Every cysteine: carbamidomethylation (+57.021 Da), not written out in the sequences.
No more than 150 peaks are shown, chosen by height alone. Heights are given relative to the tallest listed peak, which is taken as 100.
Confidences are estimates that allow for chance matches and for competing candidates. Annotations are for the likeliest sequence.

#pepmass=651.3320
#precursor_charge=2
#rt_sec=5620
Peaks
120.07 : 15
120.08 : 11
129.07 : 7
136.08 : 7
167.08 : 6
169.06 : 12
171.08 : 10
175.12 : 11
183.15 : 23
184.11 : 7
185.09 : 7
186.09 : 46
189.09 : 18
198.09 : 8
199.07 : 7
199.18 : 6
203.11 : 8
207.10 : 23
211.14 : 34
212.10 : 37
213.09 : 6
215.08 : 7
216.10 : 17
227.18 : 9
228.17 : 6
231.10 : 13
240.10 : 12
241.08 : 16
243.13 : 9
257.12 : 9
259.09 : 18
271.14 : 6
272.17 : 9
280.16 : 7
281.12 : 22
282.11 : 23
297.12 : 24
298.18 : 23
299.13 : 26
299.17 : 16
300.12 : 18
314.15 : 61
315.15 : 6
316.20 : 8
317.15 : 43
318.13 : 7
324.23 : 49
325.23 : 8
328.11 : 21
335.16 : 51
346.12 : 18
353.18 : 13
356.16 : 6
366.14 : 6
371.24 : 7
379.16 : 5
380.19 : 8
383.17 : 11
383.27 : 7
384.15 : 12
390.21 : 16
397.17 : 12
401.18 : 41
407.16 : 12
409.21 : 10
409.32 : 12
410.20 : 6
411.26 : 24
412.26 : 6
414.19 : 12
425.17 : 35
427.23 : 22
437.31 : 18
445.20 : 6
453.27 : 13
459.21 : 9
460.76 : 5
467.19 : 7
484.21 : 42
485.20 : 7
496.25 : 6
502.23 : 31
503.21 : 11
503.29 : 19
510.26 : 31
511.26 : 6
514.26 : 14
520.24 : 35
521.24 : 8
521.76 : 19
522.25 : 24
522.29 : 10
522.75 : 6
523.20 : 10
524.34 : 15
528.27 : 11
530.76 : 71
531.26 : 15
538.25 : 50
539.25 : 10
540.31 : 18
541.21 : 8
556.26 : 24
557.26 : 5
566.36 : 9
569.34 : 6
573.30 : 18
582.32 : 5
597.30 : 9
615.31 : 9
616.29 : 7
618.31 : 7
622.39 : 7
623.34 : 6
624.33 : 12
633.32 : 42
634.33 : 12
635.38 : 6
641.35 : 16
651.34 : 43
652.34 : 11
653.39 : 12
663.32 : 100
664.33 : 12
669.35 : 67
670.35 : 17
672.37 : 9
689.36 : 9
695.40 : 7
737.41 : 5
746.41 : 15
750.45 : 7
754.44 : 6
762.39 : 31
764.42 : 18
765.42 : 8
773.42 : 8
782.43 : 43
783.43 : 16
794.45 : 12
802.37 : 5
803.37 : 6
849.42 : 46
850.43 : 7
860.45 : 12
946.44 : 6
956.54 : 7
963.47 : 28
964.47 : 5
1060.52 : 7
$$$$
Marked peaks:
- y1, 120.07
- y2, 207.10
- y3, 335.16
- y5, 520.24
- y6, 633.32
- y7, 746.41
- y9, 956.54
- b2, 259.09
- b3, 346.12
- b5, 556.26
- b6, 669.35
- b7, 782.43
- y2-H2O, 189.09
- y3-H2O, 317.15
- y4-H2O, 445.20
- y5-H2O, 502.23
- y5-NH3, 503.21
- y6-H2O, 615.31
- y6-NH3, 616.29
- b2-H2O, 241.08
- b3-H2O, 328.11
- b4-H2O, 425.17
- b5-H2O, 538.25
- b7-H2O, 764.42
- a2, 231.10
- a3, 318.13
- a5, 528.27
- a6, 641.35
- a7, 754.44
- int(SPL-H2O), 280.16
- int(SPL), 298.18
- int(IGQ), 299.17
- int(GQQ), 314.15
- int(PLL), 324.23
- int(GQQS), 401.18
- int(SPLL), 411.26
- int(LIGQ), 412.26
- int(IGQQ), 427.23
- int(PLLI), 437.31
- int(PLLIGQ), 622.39
- int(GQQ) isotope, 315.15
- int(PLL) isotope, 325.23
- y5 isotope, 521.24
- b5-H2O isotope, 539.25
- b5 isotope, 557.26
- y6 isotope, 634.33
- b6 isotope, 670.35
- b7-H2O isotope, 765.42
- b7 isotope, 783.43
Leading candidate: EESPLLIGQQST (confidence 0.99)
Bond coverage: 8 of 11
Protein match: Fibronectin (FN1, P02751)
Protein positions: 1526-1537
Species: Homo sapiens
Precursor neutral mass: 1300.649 Da
Specificity: one end was not made by the enzyme
Order taken from the database: P4-L5, G8-Q9

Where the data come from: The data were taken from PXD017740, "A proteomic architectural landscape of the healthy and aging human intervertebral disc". Sample species: Homo sapiens. Sample conditions: material: intervertebral disc; extract: 4M guanidine hydrochloride extract, tryptic peptides; fraction: high pH reversed-phase fraction 2. Proteins were cut into peptides with trypsin. The fragmentation method was HCD, and the measurements were made on Orbitrap Fusion Lumos.